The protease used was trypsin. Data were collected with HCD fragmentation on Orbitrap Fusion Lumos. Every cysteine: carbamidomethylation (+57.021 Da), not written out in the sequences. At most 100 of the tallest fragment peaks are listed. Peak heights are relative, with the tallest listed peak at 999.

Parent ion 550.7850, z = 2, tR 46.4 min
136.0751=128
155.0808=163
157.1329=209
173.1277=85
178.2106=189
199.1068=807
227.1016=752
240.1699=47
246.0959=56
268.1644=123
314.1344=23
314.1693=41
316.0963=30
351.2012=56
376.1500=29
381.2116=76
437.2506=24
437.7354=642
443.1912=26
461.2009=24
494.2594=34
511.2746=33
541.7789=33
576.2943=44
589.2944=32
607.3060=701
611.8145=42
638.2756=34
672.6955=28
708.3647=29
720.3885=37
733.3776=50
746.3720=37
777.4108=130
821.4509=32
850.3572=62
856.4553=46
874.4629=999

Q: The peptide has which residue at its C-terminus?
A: Lysine [K].

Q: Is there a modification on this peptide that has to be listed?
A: No.

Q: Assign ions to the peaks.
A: 381.2116 y3 +SFK, 607.3060 y5 +PE, 720.3885 y6 +I, 777.4108 y7 +G, 874.4629 y8 +P, 437.7354 y8(2+), 227.1016 b2 +PE, 494.2594 b5 +PGI, 589.2944 y5-H2O, 856.4553 y8-H2O, 199.1068 a2, 541.7789 precursor-H2O(2+), 155.0808 int PG, 268.1644 int PGI, 314.1344 int PES, 461.2009 int PESF

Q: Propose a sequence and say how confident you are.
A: PEPGIPESFK (confidence 99%)